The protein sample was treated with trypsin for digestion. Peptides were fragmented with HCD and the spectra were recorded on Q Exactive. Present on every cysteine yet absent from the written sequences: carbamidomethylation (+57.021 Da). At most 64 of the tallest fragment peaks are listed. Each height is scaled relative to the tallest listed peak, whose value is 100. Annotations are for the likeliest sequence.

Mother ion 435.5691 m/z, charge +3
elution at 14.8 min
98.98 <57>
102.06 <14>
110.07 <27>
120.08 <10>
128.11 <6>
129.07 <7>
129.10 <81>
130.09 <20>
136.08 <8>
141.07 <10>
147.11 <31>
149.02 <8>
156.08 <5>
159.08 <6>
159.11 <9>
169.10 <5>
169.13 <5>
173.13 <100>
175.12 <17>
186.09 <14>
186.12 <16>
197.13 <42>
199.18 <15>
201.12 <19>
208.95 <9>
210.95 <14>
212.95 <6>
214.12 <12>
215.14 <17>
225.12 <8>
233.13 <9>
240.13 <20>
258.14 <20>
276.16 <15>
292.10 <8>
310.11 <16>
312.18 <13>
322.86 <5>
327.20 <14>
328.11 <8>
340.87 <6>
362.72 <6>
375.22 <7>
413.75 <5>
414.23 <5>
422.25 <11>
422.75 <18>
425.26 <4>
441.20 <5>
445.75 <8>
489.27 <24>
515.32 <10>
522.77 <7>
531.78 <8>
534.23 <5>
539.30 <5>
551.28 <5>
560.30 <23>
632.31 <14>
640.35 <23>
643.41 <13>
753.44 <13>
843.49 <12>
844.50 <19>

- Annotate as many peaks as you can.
  147.11 [y1], 276.16 [y2], 375.22 [y3], 489.27 [y4], 560.30 [y5], 632.31 [b5], 129.10 [y1-H2O], 130.09 [y1-NH3], 258.14 [y2-H2O], 197.13 [b2-CH4SO], 233.13 [a2], 414.23 [parent-CH4SO+++], 102.06 [imm. E]

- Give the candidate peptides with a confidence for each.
  M(ox)LKENLANVEK
How sure: confident, 99%
Other contenders: none close

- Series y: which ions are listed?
  y1, y2, y3, y4 and y5.

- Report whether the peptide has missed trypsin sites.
  Uncut after K3; total 1.

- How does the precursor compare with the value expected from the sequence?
  The theoretical m/z is 435.5675, which gives an error of +3.7 ppm.

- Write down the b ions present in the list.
  b5.